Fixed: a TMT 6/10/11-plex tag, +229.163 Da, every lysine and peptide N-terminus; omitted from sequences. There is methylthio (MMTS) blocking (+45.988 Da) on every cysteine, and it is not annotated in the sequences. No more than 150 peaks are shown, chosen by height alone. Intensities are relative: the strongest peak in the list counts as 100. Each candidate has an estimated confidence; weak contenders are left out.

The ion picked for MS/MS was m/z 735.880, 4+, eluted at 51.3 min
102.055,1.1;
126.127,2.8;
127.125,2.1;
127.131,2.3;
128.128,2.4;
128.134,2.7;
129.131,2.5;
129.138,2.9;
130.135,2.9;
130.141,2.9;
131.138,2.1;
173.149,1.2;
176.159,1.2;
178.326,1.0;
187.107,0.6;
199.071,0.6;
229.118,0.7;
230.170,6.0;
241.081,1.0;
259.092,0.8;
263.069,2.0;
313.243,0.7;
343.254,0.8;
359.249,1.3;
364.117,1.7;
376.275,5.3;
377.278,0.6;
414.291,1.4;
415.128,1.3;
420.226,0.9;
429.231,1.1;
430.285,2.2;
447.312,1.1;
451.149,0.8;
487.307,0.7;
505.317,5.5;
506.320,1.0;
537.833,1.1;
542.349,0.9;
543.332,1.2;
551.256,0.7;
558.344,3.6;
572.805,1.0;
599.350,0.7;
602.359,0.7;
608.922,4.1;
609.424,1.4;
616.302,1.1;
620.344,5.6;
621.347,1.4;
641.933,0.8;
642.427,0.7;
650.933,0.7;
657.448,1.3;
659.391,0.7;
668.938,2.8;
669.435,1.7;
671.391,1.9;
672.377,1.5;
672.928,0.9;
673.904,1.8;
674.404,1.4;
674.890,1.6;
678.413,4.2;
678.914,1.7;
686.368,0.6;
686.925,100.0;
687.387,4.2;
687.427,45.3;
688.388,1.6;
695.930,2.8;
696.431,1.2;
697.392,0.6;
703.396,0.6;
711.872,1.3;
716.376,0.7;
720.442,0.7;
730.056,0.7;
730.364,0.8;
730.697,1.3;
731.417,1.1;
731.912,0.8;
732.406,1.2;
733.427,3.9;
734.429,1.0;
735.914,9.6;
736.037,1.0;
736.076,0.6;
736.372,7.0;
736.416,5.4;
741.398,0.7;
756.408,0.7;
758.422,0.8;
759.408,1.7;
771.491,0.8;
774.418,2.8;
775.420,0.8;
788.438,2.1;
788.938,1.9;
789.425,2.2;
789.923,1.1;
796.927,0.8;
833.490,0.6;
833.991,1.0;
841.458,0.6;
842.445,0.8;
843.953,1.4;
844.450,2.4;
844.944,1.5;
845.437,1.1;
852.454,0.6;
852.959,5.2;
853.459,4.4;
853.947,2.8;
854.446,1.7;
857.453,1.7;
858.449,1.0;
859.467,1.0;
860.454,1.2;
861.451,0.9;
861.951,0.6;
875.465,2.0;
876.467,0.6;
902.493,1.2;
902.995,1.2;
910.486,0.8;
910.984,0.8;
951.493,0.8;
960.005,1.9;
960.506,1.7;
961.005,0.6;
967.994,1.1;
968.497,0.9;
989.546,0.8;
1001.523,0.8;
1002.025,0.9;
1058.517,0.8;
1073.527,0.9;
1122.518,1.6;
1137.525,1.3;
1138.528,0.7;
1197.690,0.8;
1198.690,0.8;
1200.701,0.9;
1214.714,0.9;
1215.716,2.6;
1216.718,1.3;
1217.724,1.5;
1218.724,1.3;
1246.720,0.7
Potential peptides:
- LAQESTM(+31.99)DVENDKQQLDEK [90%]
Mods: dioxidation on M7
Formula: C114[13C]12H209N28[15N]3O46S
Monoisotopic mass: 2939.5002 Da
From protein: Myosin-1 (Myh1, Q5SX40)
Location: 1068-1086
Protein's organism: Mus musculus
What each peak is:
Imm-E	102.06
reporter ion	126.13
reporter ion	127.13
reporter ion	127.13
reporter ion	128.13
reporter ion	128.13
reporter ion	129.13
reporter ion	129.14
reporter ion	130.14
reporter ion	130.14
reporter ion	131.14
whole tag	230.17
b1	343.25
y1-NH3	359.25
y1	376.28
y1+i	377.28
b2	414.29
y2-H2O	487.31
y2	505.32
y2+i	506.32
b3	542.35
y3	620.34
y3+i	621.35
b4	671.39
y7²⁺	673.90
y7²⁺+i	674.40
internal ENDK	716.38
y8²⁺	731.42
y8²⁺+i	731.91
y4	733.43
y4+i	734.43
b5-NH3	741.40
b5	758.42
y9²⁺	788.44
y9²⁺+i	788.94
b6-H2O	841.46
b6-NH3	842.45
y10-H2O²⁺	843.95
y10-H2O²⁺+i	844.45
y10-H2O²⁺+2i	844.94
y10²⁺	852.96
y10²⁺+i	853.46
b6	859.47
y11²⁺	902.49
y11²⁺+i	903.00
y12-NH3²⁺	951.49
y12²⁺	960.01
y12²⁺+i	960.51
y12²⁺+2i	961.01
y6	989.55
b8	1137.53
b8+i	1138.53

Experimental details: In terms of species, the sample is from Mus musculus. Sample details: strain: C57BL/6J; material: quadriceps muscle; extract: TiO2 phosphopeptide enrichment (acetyl-lysine flow-through); sex: female; mixed groups: young, aged, aged + Corylin, pooled reference. The peptides come from proteins digested with trypsin. Source instrument: Orbitrap Fusion Lumos.